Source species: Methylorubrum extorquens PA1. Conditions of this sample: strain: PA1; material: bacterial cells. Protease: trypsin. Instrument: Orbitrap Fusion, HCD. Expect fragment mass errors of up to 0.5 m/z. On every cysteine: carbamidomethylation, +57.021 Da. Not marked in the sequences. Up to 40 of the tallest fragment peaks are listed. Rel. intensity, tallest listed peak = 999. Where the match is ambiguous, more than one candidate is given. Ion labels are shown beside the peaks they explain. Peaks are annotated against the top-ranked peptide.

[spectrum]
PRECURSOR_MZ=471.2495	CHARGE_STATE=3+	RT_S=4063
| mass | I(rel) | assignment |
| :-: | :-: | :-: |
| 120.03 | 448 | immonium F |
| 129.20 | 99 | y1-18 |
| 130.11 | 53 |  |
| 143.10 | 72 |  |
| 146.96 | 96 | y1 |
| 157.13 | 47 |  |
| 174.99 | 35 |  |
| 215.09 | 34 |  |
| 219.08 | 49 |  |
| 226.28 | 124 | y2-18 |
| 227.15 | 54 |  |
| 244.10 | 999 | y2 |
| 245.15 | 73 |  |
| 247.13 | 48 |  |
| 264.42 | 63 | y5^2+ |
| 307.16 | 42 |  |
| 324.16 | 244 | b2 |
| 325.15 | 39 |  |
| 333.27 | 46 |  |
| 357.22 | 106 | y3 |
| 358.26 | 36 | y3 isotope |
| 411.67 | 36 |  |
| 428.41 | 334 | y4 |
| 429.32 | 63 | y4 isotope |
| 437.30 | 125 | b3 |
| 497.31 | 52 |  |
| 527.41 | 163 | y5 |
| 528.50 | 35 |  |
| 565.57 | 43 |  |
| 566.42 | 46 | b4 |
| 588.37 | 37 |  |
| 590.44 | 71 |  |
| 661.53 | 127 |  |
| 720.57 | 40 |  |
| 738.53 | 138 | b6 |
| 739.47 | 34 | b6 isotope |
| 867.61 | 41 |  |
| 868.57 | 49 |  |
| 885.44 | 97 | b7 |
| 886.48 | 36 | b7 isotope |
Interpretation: WHIEN(deam)GFVAIPK
Assignment confidence: fairly confident
PTMs: deamidation on N5 | Formula: C68H98N16O17 | Precursor mass error: -2.1 ppm | Share of listed intensity explained: 74% | Bond coverage: 9 of 11 | Measured neutral mass: 1410.727 Da | Residues whose order the peaks leave open: W1-H2, N5-G6